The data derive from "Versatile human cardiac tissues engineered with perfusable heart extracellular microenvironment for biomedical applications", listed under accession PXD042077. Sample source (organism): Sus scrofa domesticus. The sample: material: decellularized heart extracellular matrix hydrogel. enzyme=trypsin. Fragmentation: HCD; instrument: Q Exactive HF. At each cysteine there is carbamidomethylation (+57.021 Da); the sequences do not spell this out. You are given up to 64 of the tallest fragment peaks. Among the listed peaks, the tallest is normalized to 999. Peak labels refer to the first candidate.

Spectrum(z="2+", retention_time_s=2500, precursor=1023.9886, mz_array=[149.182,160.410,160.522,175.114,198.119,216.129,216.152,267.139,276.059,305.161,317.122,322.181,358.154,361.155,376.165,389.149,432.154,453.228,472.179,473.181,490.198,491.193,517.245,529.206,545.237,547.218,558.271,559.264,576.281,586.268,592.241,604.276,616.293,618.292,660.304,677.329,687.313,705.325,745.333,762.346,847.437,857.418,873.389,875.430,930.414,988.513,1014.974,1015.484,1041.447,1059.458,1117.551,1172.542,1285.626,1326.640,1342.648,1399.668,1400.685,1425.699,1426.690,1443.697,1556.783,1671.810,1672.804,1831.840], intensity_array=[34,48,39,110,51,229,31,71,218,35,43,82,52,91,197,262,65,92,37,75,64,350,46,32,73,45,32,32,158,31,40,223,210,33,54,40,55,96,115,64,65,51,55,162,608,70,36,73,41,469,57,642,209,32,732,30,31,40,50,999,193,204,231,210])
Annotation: 453.23 [y3 +MFR]; 616.29 [y4 +Y]; 745.33 [y5 +E]; 873.39 [y6 +Q]; 930.41 [y7 +G]; 1059.46 [y8 +E]; 1172.54 [y9 +L]; 1285.63 [y10 +L]; 1342.65 [y11 +G]; 1443.70 [y12 +T]; 1556.78 [y13 +I]; 1671.81 [y14 +D]; 1831.84 [y15 +C]; 376.17 [b3 +SKC]; 491.19 [b4 +D]; 604.28 [b5 +I]; 705.33 [b6 +T]; 762.35 [b7 +G]; 875.43 [b8 +L]; 988.51 [b9 +L]; 1117.55 [b10 +E]; 305.16 [y2-NH3]; 1041.45 [y8-H2O]; 358.15 [b3-H2O]; 473.18 [b4-H2O]; 586.27 [b5-H2O]; 687.31 [b6-H2O]; 857.42 [b8-H2O]; 576.28 [a5]; 677.33 [a6]; 847.44 [a8]; 1014.97 [prec-H2O^2+]; 389.15 [int(CDI)]; 490.20 [int(CDIT)]; 517.25 [int(KCDI)]; 1015.48 [prec-H2O^2+ isotope]; 1672.80 [y14 isotope]
Leading candidate: SKCDITGLLEGQEYMFR (99%)
Formula: C88H139N23O29S2
Calculated mass: 2045.9550 Da
Explained intensity: 81%
Bonds covered: 13 of 16
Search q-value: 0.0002
Precursor neutral mass: 2045.963 Da